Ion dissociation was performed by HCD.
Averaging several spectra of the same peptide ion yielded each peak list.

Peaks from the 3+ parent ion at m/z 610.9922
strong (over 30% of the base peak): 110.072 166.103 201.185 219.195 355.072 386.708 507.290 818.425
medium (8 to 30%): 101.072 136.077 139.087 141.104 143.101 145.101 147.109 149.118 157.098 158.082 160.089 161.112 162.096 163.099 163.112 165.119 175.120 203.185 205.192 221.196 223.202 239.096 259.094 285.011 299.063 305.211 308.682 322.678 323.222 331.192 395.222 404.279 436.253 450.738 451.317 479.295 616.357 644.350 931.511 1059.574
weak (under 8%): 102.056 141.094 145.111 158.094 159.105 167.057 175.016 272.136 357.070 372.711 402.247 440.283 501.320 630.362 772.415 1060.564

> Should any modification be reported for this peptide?
Yes, it has an iTRAQ 8-plex tag on the N-terminus.

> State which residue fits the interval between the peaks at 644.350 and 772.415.
The match is glutamine (Q): gap 128.065, residue mass 128.059.

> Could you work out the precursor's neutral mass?
From (m/z − 1.00728) × 3 we get 1829.955 Da.

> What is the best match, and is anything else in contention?
[+304.2054]-MAHQQIGMEVLNR
ID confidence: 99%
Lower-ranked matches: n/a

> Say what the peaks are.
| m/z | ion |
|---|---|
| 175.120 | y1 |
| 402.247 | y3 |
| 501.320 | y4 |
| 630.362 | y5 |
| 818.425 | y7 |
| 931.511 | y8 |
| 1059.574 | y9 |
| 436.253 | b1 |
| 507.290 | b2 |
| 644.350 | b3 |
| 322.678 | b3++ |
| 772.415 | b4 |
| 386.708 | b4++ |
| 450.738 | b5++ |
| 158.094 | y1-NH3 |
| 272.136 | y2-NH3 |
| 479.295 | a2 |
| 616.357 | a3 |
| 101.072 | Q immonium |
| 102.056 | E immonium |
| 110.072 | H immonium |
| 305.211 | intact tag |
| 1060.564 | y9 isotope |

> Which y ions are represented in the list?
y1, y3, y4, y5, y7, y8 and y9.